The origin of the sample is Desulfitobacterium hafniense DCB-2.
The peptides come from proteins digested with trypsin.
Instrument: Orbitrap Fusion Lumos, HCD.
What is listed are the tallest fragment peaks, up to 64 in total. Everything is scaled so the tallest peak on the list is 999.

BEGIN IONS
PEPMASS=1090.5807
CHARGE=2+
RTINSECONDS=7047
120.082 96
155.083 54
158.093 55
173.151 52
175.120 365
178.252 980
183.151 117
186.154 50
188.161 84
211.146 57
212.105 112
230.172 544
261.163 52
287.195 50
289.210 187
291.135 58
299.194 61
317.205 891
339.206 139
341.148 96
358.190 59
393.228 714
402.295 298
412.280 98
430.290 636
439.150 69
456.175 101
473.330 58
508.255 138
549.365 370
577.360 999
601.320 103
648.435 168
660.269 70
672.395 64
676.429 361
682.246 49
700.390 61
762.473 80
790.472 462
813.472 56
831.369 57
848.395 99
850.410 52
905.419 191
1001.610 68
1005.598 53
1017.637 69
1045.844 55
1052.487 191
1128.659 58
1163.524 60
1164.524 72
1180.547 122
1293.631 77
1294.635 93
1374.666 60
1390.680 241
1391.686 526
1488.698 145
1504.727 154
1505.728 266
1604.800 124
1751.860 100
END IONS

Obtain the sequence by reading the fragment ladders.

Given a precursor m/z of 1090.5807 and a charge of 2+, the neutral mass equals 2179.147 Da.

The y ladder begins at 19.018 (water plus a proton) and is read from the C-terminus:
y1 175.120: +156.102 = R
y3 393.228: +218.108 = maybe A + F; order not shown
y4 508.255: +115.027 = D
y(n) 848.395: +340.140 = a gap, not read here
y(n) 905.419: +57.024 = G
y(n) 1052.487: +147.068 = F
y(n) 1180.547: +128.060 = Q
y(n) 1293.631: +113.084 = L/I
y(n) 1390.680: +97.049 = P
y(n) 1504.727: +114.047 = N
Taking the last y ion from MH+ leaves 675.43 = a gap, not read here

With a proton (1.007) as the starting point, the b ladder from the N-terminus reads:
b1 317.205: +316.198 = S with the terminal +229.16
b2 430.290: +113.085 = L/I
b3 577.360: +147.070 = F
b4 676.429: +99.069 = V
b5 790.472: +114.043 = N

From these steps alone: [TMT6plex]-SLFVNPLQFG(340.140 Da)D(218.108 Da)R. Any L could be I.

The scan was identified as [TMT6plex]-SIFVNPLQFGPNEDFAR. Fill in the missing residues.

- PNE: calculated 340.138, observed 340.140
- FA: calculated 218.106, observed 218.108
The whole peptide comes to 2179.126 Da, against 2179.147 measured.

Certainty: confident
Explained peaks: 120.082 = immonium F, 155.083 = GP internal, 158.093 = y1-NH3, 175.120 = y1, 183.151 = PL-CO internal, 211.146 = PL internal, 212.105 = NP internal, 230.172 = whole tag, 261.163 = IF internal, 289.210 = a1, 317.205 = b1, 339.206 = PLQ internal, 341.148 = PNE internal, 393.228 = y3, 402.295 = a2, 412.280 = b2-H2O, 430.290 = b2, 456.175 = PNED internal, 508.255 = y4, 549.365 = a3, 577.360 = b3, 648.435 = a4, 676.429 = b4, 762.473 = a5, 790.472 = b5, 831.369 = y7-NH3, 848.395 = y7, 905.419 = y8, 1052.487 = y9, 1163.524 = y10-NH3, 1164.524 = y10-NH3 iso1, 1180.547 = y10, 1293.631 = y11, 1294.635 = y11 iso1, 1390.680 = y12, 1504.727 = y13, 1505.728 = y13 iso1